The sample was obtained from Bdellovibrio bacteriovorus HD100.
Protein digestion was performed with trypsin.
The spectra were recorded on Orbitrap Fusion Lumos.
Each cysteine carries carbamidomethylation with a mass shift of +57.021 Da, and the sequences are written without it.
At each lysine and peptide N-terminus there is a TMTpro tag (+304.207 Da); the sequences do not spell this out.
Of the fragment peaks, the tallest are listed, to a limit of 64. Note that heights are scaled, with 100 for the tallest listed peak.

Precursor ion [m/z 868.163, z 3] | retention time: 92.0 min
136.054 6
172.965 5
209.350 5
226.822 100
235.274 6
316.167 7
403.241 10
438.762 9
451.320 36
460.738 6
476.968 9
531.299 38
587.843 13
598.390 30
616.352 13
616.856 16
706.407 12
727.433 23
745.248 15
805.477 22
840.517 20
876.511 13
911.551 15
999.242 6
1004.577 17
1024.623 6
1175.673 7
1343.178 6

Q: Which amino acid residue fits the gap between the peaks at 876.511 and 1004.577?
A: It works out to 128.066, which fits glutamine (Q) (residue mass 128.059).

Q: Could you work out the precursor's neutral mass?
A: With 1.00728 as the proton mass, (m/z − 1.00728) × 3 = 2601.467 Da.

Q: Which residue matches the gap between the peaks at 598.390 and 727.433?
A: The gap comes to 129.043. The residue that fits is glutamate (E), residue mass 129.043.

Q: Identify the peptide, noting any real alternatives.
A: SQSVVAQGLGAEFLALEFK
Posterior probability: 99%

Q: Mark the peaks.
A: 451.320 = y1 | 598.390 = y2 | 727.433 = y3 | 805.477 = b5 | 840.517 = y4 | 1004.577 = b7 | 911.551 = y5 | 876.511 = b6 | 706.407 = b4

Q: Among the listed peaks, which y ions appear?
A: y1, y2, y3, y4 and y5.

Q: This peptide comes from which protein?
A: tRNA modification GTPase MnmE (mnmE, Q6MGL5), residues 431 to 449.

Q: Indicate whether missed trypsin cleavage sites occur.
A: Missed cleavages: none.